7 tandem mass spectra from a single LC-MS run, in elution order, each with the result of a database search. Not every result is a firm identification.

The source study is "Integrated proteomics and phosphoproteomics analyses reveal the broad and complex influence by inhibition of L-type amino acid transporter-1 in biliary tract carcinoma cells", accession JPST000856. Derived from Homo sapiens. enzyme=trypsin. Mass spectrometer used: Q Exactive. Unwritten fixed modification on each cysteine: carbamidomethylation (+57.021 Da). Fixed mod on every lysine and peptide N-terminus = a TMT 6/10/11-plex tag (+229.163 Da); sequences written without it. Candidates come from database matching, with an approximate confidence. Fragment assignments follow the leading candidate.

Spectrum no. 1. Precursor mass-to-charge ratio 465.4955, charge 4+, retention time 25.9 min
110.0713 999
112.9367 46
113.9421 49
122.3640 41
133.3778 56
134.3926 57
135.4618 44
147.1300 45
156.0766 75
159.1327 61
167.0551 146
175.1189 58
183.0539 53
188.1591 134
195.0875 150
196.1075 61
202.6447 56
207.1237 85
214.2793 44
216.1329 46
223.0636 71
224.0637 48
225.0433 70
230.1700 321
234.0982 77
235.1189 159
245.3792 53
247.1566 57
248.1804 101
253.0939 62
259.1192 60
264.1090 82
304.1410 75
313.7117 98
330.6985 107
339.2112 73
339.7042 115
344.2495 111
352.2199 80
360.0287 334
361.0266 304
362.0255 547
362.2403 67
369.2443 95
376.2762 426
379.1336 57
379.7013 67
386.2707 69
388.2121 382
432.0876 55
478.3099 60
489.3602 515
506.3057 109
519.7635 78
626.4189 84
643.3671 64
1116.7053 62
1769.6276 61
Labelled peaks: 376.2762 (y1), 489.3602 (y2), 626.4189 (y3), 313.7117 (y3++), 362.2403 (y4++), 386.2707 (b1), 330.6985 (b3++), 388.2121 (b4++), 506.3057 (b2-NH3), 643.3671 (b3-NH3), 379.7013 (b4-NH3++), 519.7635 (b7-H3PO4++), 195.0875 (int(HG)), 207.1237 (int(PH-CO)), 235.1189 (int(PH)), 253.0939 (int(HN(deam))), 110.0713 (imm(H)), 230.1700 (cleaved tag)
Best hit: RHHN(deam)HGS(ph)PHLK 0.90
Formula: C72[13C]8H126N25[15N]2O22P | Precursor error: +0.6 ppm | From protein: Cyclin-L1 (CCNL1, Q9UK58) | Residues whose order the peaks leave open: H5-S7

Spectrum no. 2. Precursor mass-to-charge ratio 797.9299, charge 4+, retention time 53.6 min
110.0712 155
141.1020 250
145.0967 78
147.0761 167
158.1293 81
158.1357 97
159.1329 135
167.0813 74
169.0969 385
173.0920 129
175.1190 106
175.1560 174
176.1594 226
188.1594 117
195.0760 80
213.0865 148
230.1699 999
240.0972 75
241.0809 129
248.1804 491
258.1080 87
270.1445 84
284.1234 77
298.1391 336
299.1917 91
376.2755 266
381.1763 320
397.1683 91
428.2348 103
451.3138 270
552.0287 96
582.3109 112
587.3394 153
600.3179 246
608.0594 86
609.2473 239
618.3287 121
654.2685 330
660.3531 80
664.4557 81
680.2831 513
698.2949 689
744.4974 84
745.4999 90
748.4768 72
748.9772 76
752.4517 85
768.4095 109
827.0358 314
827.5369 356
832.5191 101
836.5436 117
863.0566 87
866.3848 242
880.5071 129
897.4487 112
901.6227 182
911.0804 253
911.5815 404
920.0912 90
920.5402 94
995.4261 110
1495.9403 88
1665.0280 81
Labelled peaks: 376.2755 (y1), 901.6227 (y4), 451.3138 (y4++), 397.1683 (b1), 698.2949 (b4), 866.3848 (b6), 995.4261 (b7), 664.4557 (y6-H3PO4++), 827.0358 (y9-H3PO4++), 911.0804 (y11-H3PO4++), 428.2348 (b2-H3PO4), 609.2473 (b3-H2O), 600.3179 (b4-H3PO4), 680.2831 (b4-H2O), 768.4095 (b6-H3PO4), 897.4487 (b7-H3PO4), 270.1445 (int(TAP)), 298.1391 (int(PAE)), 230.1699 (cleaved tag), 827.5369 (y9-H3PO4++ isotope), 911.5815 (y11-H3PO4++ isotope)
Best hit: S(ph)ETAPAETATPAPVEKS(ph)PAKK with an M+2 precursor 0.98
Formula: C123[13C]16H234N28[15N]4O47P2 | From protein: Histone H1.5 (H1-5, P16401) | Residues whose order the peaks leave open: E2-A4, P5-A6, T8-S17, P18-K20

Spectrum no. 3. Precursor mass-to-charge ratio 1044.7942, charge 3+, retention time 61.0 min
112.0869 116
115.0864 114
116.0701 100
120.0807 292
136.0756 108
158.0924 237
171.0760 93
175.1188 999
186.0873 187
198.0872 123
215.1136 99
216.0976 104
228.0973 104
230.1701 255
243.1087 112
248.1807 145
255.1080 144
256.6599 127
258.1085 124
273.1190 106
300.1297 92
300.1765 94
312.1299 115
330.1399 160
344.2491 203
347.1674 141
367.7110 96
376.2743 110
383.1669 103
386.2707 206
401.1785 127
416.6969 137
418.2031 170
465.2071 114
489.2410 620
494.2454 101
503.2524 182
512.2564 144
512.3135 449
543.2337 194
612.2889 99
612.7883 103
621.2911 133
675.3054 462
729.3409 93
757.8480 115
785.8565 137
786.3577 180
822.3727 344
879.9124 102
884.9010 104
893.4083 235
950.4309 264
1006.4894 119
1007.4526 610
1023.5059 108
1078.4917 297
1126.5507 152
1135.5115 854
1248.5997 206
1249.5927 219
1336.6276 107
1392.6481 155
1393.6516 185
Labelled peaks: 175.1188 (y1), 347.1674 (y3), 418.2031 (y4), 489.2410 (y5), 675.3054 (y7), 822.3727 (y8), 893.4083 (y9), 950.4309 (y10), 1007.4526 (y11), 1078.4917 (y12), 1135.5115 (y13), 1248.5997 (y14), 1392.6481 (y16), 386.2707 (b1), 158.0924 (y1-NH3), 273.1190 (y2-NH3), 330.1399 (y3-NH3), 401.1785 (y4-NH3), 512.3135 (b3-H3PO4), 256.6599 (b3-H3PO4++), 300.1765 (b4-H3PO4++), 465.2071 (b6-H2O++), 1023.5059 (b8-H3PO4), 512.2564 (b8-H3PO4++), 621.2911 (b10-H3PO4++), 785.8565 (b15-H3PO4++), 186.0873 (int(GGA)), 198.0872 (int(TGG-H2O)), 216.0976 (int(TGG)), 243.1087 (int(GGGA)), 258.1085 (int(GEA)), 112.0869 (imm(R-NH3)), 120.0807 (imm(F)), 136.0756 (imm(Y)), 230.1701 (cleaved tag), 786.3577 (b15-H3PO4++ isotope), 1249.5927 (y14 isotope), 1393.6516 (y16 isotope)
Best hit: RGS(ph)SYSSSMSTGGGGAGSLGAGGAFGEAAGDR with an M+1 precursor 0.90
Formula: C120[13C]4H197N39[15N]O51PS | From protein: Collagen alpha-1(XVII) chain (COL17A1, Q9UMD9) | Residues whose order the peaks leave open: G2-A16, G17-S18, G26-E27, G30-D31

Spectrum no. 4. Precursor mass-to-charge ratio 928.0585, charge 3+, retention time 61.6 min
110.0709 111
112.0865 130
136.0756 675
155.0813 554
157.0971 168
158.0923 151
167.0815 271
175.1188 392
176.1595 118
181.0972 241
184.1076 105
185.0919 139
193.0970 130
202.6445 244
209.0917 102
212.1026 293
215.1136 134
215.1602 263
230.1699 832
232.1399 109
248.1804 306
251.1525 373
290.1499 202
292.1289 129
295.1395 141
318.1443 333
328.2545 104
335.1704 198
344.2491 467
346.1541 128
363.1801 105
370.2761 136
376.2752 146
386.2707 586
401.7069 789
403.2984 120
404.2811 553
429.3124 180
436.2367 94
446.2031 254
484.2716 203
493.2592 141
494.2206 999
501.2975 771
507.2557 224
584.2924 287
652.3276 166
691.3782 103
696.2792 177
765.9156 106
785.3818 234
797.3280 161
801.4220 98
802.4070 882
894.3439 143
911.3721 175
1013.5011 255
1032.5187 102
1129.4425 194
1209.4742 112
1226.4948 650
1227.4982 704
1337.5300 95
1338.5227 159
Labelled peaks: 175.1188 (y1), 232.1399 (y2), 363.1801 (y3), 494.2206 (y4), 696.2792 (y6), 797.3280 (y7), 911.3721 (y8), 1129.4425 (y10), 1226.4948 (y11), 386.2707 (b1), 501.2975 (b2), 251.1525 (b2++), 158.0923 (y1-NH3), 215.1136 (y2-NH3), 346.1541 (y3-NH3), 894.3439 (y8-NH3), 1209.4742 (y11-NH3), 1337.5300 (y12-NH3), 484.2716 (b2-NH3), 802.4070 (b5-H3PO4), 401.7069 (b5-H3PO4++), 1013.5011 (b7-H3PO4), 507.2557 (b7-H3PO4++), 584.2924 (b9-H3PO4++), 155.0813 (int(PG)), 157.0971 (int(PS-CO)), 167.0815 (int(PS-H2O)), 184.1076 (int(PN-CO)), 185.0919 (int(PS)), 212.1026 (int(PN)), 292.1289 (int(YQ)), 318.1443 (int(PGY)), 446.2031 (int(PGYQ)), 112.0865 (imm(R-NH3)), 136.0756 (imm(Y)), 230.1699 (cleaved tag), 1227.4982 (y11 isotope)
Best hit: RN(deam)S(ph)MTPNPGYQPSMNTSDMMGR 0.90
Formula: C106[13C]4H178N32[15N]O41PS4 | Precursor error: -1.7 ppm | From protein: AT-rich interactive domain-containing protein 1A (ARID1A, O14497) | Residues whose order the peaks leave open: S3-Q11, S13-M14, S17-D18

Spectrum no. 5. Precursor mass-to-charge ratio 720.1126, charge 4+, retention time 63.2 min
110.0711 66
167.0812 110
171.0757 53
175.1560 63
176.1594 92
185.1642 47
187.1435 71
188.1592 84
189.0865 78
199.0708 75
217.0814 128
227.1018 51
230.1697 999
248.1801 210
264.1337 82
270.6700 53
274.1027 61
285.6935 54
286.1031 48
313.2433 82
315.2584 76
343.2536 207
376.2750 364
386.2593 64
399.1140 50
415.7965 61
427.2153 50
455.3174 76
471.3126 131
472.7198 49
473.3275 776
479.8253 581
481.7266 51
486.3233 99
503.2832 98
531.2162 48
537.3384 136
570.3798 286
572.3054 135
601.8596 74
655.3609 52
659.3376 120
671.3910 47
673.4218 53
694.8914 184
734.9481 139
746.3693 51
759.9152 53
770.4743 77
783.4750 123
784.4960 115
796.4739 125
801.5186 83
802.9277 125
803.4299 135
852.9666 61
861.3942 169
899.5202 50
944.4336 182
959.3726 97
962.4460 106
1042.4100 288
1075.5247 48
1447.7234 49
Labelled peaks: 376.2750 (y1), 473.3275 (y2), 415.7965 (y3++), 479.8253 (y4++), 537.3384 (y5++), 601.8596 (y6++), 694.8914 (y8++), 802.9277 (y10++), 343.2536 (b1), 503.2832 (b2), 959.3726 (b6), 455.3174 (y2-H2O), 471.3126 (y4-NH3++), 572.3054 (b3-H2O), 659.3376 (b4-H3PO4), 746.3693 (b5-H3PO4), 861.3942 (b6-H3PO4), 962.4460 (b7-H3PO4), 1042.4100 (b7-H2O), 1075.5247 (b8-H3PO4), 315.2584 (a1), 189.0865 (int(DT-CO)), 199.0708 (int(DT-H2O)), 217.0814 (int(DT)), 274.1027 (int(SEG)), 486.3233 (int(QK)), 230.1697 (cleaved tag), 803.4299 (y10++ isotope)
Best hit: LCSS(ph)SDTLVSEGEEN(deam)QKPK with an M+1 precursor 0.85
Formula: C109[13C]12H202N26[15N]3O46PS | From protein: Protein FAM83B (FAM83B, Q5T0W9) | Residues whose order the peaks leave open: S3-D6, T7-V9, S10-E11, G12-E13

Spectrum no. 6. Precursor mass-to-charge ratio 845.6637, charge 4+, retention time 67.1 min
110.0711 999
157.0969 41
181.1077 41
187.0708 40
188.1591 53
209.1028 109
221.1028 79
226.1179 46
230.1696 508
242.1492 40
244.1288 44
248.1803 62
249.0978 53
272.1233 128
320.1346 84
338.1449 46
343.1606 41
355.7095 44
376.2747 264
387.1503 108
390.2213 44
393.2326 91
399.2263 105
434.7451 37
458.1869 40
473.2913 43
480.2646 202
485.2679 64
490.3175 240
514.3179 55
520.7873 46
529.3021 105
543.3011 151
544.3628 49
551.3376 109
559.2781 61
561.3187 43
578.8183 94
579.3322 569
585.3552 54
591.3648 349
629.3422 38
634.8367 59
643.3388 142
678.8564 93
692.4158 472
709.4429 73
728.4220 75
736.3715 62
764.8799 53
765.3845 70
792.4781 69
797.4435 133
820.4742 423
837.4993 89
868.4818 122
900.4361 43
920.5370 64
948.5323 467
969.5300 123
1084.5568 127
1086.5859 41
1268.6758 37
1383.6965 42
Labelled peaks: 376.2747 (y1), 490.3175 (y2), 591.3648 (y3), 728.4220 (y4), 393.2326 (b1), 480.2646 (b2), 579.3322 (b3), 692.4158 (b4), 820.4742 (b5), 948.5323 (b6), 543.3011 (b7++), 578.8183 (b8++), 643.3388 (b9++), 678.8564 (b10++), 473.2913 (y2-NH3), 355.7095 (y4-H2O++), 797.4435 (y5-H3PO4), 399.2263 (y5-H3PO4++), 868.4818 (y6-H3PO4), 434.7451 (y6-H3PO4++), 969.5300 (y7-H3PO4), 485.2679 (y7-H3PO4++), 1084.5568 (y8-H3PO4), 1268.6758 (y10-H3PO4), 1383.6965 (y11-H3PO4), 561.3187 (b3-H2O), 551.3376 (a3), 792.4781 (a5), 920.5370 (a6), 157.0969 (int(GV)), 181.1077 (int(HA-CO)), 187.0708 (int(DA)), 209.1028 (int(HA)), 242.1492 (int(LQ)), 272.1233 (int(AEA)), 320.1346 (int(HAE-H2O)), 338.1449 (int(HAE)), 343.1606 (int(GVDA)), 387.1503 (int(DGVD)), 110.0711 (imm(H)), 230.1696 (cleaved tag)
Best hit: YSVLQQHAEANGVDGVDALDTAS(ph)HTNK with an M+1 precursor 0.85; alternatively YSVLQQHAEAN(deam)GVDGVDALDT(ph)ASHTNK 0.15
Formula: C135[13C]8H227N38[15N]2O52P | From protein: Sortilin (SORT1, Q99523) | Residues whose order the peaks leave open: N11-S23

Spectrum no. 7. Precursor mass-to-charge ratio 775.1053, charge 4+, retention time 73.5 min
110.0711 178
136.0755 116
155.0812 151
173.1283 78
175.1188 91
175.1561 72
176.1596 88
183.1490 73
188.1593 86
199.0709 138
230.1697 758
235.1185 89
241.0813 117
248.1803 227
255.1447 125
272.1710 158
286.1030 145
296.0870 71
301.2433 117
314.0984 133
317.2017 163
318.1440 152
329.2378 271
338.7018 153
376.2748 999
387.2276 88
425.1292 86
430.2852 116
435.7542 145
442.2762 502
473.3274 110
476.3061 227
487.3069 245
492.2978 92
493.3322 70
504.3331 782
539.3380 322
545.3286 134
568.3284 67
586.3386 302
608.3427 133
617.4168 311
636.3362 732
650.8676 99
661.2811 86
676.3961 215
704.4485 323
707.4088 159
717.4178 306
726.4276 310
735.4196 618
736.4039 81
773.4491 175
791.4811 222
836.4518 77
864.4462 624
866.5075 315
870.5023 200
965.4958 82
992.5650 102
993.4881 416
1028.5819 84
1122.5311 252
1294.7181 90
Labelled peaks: 376.2748 (y1), 539.3380 (y2), 676.3961 (y3), 338.7018 (y3++), 773.4491 (y4), 387.2276 (y4++), 870.5023 (y5), 435.7542 (y5++), 492.2978 (y6++), 650.8676 (y9++), 110.0711 (imm(H)), 136.0755 (imm(Y)), 230.1697 (cleaved tag)
Best hit: RSQS(ph)S(ph)S(ph)QGDNPLAPGYLPPHYK 0.30; alternatively RS(ph)QSS(ph)S(ph)QGDNPLAPGYLPPHYK 0.20; alternatively RS(ph)QS(ph)S(ph)SQGDNPLAPGYLPPHYK 0.15; alternatively RS(ph)QS(ph)SS(ph)QGDNPLAPGYLPPHYK 0.15
Same sequence; the site is what is uncertain.